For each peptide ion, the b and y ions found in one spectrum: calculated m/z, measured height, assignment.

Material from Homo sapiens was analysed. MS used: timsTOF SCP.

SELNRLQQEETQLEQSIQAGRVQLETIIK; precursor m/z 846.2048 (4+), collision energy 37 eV
330.166 <69.4> "b3"; 474.329 <65.0> "y4"; 485.259 <85.0> "b8^2"; 549.781 <44.2> "b9^2";
550.345 <28.6> "y9^2"; 578.856 <69.9> "y10^2"; 600.310 <96.6> "b5"; 614.302 <51.5> "b10^2";
614.375 <61.7> "y11^2"; 664.826 <50.0> "b11^2"; 678.404 <24.3> "y12^2"; 713.394 <31.5> "b6";
728.855 <48.5> "b12^2"; 734.946 <56.3> "y13^2"; 778.462 <100.0> "y14^2"; 785.397 <58.3> "b13^2";
841.453 <26.7> "b7"; 842.491 <52.4> "y15^2"; 849.918 <53.4> "b14^2"; 907.013 <74.8> "y16^2";
963.555 <47.1> "y17^2"; 969.511 <42.2> "b8"; 1027.584 <68.9> "y18^2"; 1078.108 <52.0> "y19^2";
1098.554 <13.1> "b9"; 1142.629 <75.7> "y20^2"; 1227.596 <17.0> "b10"; 1456.703 <15.1> "b12"

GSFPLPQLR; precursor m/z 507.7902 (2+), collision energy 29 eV
292.129 <58.5> "b3"; 389.182 <53.1> "b4"; 416.262 <39.8> "y3"; 513.314 <70.9> "y4";
626.398 <39.8> "y5"; 723.451 <100.0> "y6"

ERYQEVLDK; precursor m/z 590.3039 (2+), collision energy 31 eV
286.151 <48.9> "b2"; 375.224 <85.9> "y3"; 474.292 <68.2> "y4"; 577.273 <65.9> "b4";
603.335 <100.0> "y5"; 706.315 <67.4> "b5"; 805.384 <51.9> "b6"; 894.457 <50.4> "y7";
918.468 <64.5> "b7"

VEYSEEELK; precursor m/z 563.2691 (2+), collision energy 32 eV
229.118 <26.8> "b2"; 260.197 <17.1> "y2"; 389.239 <22.7> "y3"; 392.182 <15.8> "b3";
479.214 <11.4> "b4"; 518.282 <18.7> "y4"; 608.256 <12.0> "b5"; 647.325 <41.4> "y5";
734.357 <75.1> "y6"; 737.299 <19.1> "b6"; 897.420 <100.0> "y7"; 1026.463 <31.0> "y8"

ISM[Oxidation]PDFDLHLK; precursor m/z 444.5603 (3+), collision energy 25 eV
255.674 <69.9> "y4^2"; 260.197 <87.2> "y2"; 492.761 <100.0> "y8^2"; 510.340 <33.1> "y4";
566.279 <96.2> "y9^2"; 609.795 <73.7> "y10^2"; 625.367 <76.7> "y5"; 707.307 <21.8> "b6";
772.435 <85.0> "y6"; 822.334 <23.3> "b7"; 887.462 <37.6> "y7"; 984.515 <47.4> "y8"

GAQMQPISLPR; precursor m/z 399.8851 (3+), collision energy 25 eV
272.172 <64.6> "y2"; 385.256 <91.0> "y3"; 472.288 <65.3> "y4"; 516.224 <62.5> "b5";
585.372 <100.0> "y5"; 613.276 <87.5> "b6"; 726.360 <56.9> "b7"

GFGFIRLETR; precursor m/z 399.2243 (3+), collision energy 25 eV
276.167 <72.9> "y2"; 394.243 <59.9> "y6^2"; 467.777 <12.2> "y7^2"; 496.288 <100.0> "y8^2";
518.293 <43.7> "y4"; 787.478 <33.8> "y6"

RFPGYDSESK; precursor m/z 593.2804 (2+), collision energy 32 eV
234.145 <51.2> "y2"; 304.177 <60.6> "b2"; 363.187 <71.2> "y3"; 450.219 <77.1> "y4";
458.251 <22.9> "b4"; 621.314 <63.5> "b5"; 736.341 <100.0> "b6"; 823.373 <40.6> "b7";
882.384 <22.9> "y8"; 952.416 <5.9> "b8"; 1029.452 <41.2> "y9"; 1039.448 <25.9> "b9"

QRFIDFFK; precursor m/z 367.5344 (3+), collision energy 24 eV
294.181 <42.9> "y2"; 404.211 <34.5> "b6^2"; 432.235 <100.0> "b3"; 441.250 <34.5> "y3";
545.319 <44.6> "b4"; 556.277 <62.7> "y4"; 660.346 <46.3> "b5"

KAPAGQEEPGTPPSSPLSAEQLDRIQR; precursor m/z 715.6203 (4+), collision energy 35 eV
341.680 <44.2> "b7^2"; 368.229 <26.4> "b4"; 425.251 <19.6> "b5"; 464.770 <22.7> "y7^2";
483.238 <28.5> "b10^2"; 553.309 <18.0> "b6"; 572.363 <20.8> "y4"; 582.288 <29.2> "b12^2";
682.352 <9.1> "b7"; 713.394 <16.6> "y12^2"; 756.910 <15.2> "y13^2"; 800.426 <30.8> "y14^2";
811.394 <17.1> "b8"; 848.952 <32.9> "y15^2"; 897.479 <100.0> "y16^2"; 928.532 <17.1> "y7";
965.469 <18.2> "b10"; 966.471 <24.3> "b20^2"; 1025.040 <25.5> "y19^2"; 1030.500 <13.3> "b21^2";
1066.516 <29.4> "b11"

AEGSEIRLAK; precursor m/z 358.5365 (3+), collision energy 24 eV
365.235 <67.2> "y6^2"; 408.751 <81.7> "y7^2"; 437.261 <100.0> "y8^2"; 487.335 <44.3> "y4";
600.419 <64.9> "y5"; 729.462 <93.9> "y6"; 816.494 <59.5> "y7"; 856.452 <55.0> "b8";
873.515 <67.9> "y8"